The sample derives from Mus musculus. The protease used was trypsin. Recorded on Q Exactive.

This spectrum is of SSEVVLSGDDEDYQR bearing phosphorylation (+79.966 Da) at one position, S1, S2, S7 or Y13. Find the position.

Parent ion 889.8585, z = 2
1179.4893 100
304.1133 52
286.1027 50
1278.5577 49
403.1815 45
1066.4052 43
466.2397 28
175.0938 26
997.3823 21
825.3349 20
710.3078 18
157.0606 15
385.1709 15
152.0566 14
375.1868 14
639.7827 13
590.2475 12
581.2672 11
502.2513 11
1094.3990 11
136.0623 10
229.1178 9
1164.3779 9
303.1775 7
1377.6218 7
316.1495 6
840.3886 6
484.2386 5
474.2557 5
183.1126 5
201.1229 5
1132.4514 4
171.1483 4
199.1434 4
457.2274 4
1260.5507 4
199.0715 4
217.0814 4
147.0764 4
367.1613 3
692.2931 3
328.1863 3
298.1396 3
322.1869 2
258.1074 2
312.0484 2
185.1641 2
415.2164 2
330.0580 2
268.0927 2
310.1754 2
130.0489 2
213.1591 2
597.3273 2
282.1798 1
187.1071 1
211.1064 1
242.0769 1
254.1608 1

The site is S7, that is, SSEVVLS[Phospho]GDDEDYQR. b3 at 304.1133, b4 at 403.1815 and b5 at 502.2513 can be explained by S7 but not by S2. For b3 at 304.1133, b4 at 403.1815 and b5 at 502.2513, S7 gives a match and placement on S1 gives none. Placement on S7 fits y3 at 466.2397, y6 at 825.3349 and y8 at 997.3823; placement on Y13 does not.

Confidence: very strong, 99%
What each peak is: 147.08 -> a2, 157.06 -> b2-18, 171.15 -> int VV-28, 185.16 -> int VL-28, 199.07 -> int SE-18, 199.14 -> int VV, 201.12 -> int EV-28, 211.11 -> int EV-18, 213.16 -> int VL, 217.08 -> int SE, 229.12 -> int EV, 286.10 -> b3-18, 298.14 -> int SEV-18, 303.18 -> y2, 304.11 -> b3, 310.18 -> int EVV-18, 316.15 -> int SEV, 328.19 -> int EVV, 375.19 -> a4, 385.17 -> b4-18, 403.18 -> b4, 415.22 -> int SEVV, 466.24 -> y3, 474.26 -> a5, 484.24 -> b5-18, 502.25 -> b5, 581.27 -> y4, 590.25 -> y10-98^2, 597.33 -> b6-18, 639.78 -> y11-98^2, 692.29 -> y5-18, 710.31 -> y5, 825.33 -> y6, 997.38 -> y8, 1066.41 -> y9-98, 1164.38 -> y9, 1179.49 -> y10-98, 1278.56 -> y11-98, 1377.62 -> y12-98